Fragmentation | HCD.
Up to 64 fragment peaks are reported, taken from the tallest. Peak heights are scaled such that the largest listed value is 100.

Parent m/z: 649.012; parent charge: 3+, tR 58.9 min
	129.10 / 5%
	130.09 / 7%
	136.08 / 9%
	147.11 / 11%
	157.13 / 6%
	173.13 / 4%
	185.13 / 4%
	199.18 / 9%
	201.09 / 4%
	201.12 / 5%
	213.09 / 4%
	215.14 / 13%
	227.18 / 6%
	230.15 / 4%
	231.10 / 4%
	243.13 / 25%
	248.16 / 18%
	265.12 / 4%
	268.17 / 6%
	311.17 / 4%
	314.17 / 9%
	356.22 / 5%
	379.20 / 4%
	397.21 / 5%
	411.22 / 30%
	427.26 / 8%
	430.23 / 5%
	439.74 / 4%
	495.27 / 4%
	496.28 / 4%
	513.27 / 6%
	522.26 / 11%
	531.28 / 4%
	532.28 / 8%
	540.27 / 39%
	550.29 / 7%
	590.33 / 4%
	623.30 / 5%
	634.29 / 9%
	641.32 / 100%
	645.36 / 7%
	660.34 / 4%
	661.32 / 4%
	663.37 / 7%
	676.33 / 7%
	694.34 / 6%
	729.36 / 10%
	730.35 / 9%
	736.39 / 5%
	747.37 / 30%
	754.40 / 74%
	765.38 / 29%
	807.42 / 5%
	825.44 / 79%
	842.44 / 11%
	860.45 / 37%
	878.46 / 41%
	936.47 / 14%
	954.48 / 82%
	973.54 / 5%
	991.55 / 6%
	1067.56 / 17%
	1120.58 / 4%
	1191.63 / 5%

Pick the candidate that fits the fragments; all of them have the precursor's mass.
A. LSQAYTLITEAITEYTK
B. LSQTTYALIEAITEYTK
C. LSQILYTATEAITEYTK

The answer is B. Count the b and y ions that match: 12 for A, 18 for B and 12 for C.

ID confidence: 99%
Peaks accounted for:
147.11: y(1)
248.16: y(2)
411.22: y(3)
540.27: y(4)
641.32: y(5)
754.40: y(6)
825.44: y(7)
954.48: y(8)
1067.56: y(9)
201.12: b(2)
430.23: b(4)
531.28: b(5)
694.34: b(6)
765.38: b(7)
878.46: b(8)
991.55: b(9)
1120.58: b(10)
1191.63: b(11)
129.10: y(1)-H2O
130.09: y(1)-NH3
230.15: y(2)-H2O
522.26: y(4)-H2O
623.30: y(5)-H2O
736.39: y(6)-H2O
807.42: y(7)-H2O
936.47: y(8)-H2O
311.17: b(3)-H2O
513.27: b(5)-H2O
676.33: b(6)-H2O
747.37: b(7)-H2O
860.45: b(8)-H2O
973.54: b(9)-H2O
173.13: a(2)
157.13: int. AL-CO
185.13: int. AL
199.18: int. LI-CO
201.09: int. EA
213.09: int. TE-H2O
215.14: int. IT
227.18: int. LI
231.10: int. TE
243.13: int. IE
265.12: int. TY
314.17: int. IEA
356.22: int. LIE
427.26: int. ALIE
136.08: imm(Y)